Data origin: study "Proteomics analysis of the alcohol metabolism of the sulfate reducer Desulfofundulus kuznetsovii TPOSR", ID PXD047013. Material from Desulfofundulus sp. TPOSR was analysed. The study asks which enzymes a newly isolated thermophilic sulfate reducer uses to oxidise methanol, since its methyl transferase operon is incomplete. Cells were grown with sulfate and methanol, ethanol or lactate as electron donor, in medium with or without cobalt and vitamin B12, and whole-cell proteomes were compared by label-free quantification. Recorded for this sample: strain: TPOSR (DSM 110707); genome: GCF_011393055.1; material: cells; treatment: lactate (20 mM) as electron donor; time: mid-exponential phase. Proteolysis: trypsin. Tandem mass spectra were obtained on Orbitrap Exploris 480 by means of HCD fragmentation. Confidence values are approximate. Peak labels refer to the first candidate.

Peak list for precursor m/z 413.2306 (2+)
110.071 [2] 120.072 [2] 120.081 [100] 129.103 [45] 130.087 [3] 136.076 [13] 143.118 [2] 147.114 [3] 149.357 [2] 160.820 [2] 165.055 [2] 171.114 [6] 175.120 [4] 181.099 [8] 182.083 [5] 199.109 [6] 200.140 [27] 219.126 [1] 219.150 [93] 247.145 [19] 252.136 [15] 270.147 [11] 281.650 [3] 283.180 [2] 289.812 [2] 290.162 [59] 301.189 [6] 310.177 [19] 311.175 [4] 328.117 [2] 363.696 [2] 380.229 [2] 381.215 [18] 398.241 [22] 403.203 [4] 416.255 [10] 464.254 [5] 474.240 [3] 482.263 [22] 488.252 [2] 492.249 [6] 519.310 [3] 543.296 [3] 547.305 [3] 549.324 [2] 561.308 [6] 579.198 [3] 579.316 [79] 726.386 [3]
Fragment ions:
m/z 120.081: imm(F)
m/z 219.150: a2
m/z 579.316: y5
m/z 290.162: y5 2+
m/z 200.140: int. AK
m/z 398.241: int. PTAK
m/z 482.263: y4
m/z 310.177: y2
m/z 247.145: b2
m/z 381.215: y3
m/z 252.136: int. PTA-H2O
m/z 136.076: imm(Y)
m/z 270.147: int. PTA
m/z 181.099: int. PT-H2O
m/z 561.308: y5-H2O
m/z 199.109: int. PT
m/z 171.114: int. PT-CO
m/z 301.189: int. TAK
m/z 464.254: y4-H2O
m/z 182.083: y1
m/z 726.386: y6
m/z 281.650: y5-NH3 2+
m/z 363.696: y6 2+
m/z 283.180: int. TAK-H2O
Plausible peptides:
* VFPTAKY	0.99
Modified residues: none | Error: +4.1 ppm | Intensity explained: 83% | Bonds covered: 6 of 6 | Order not fixed by the main ion series: none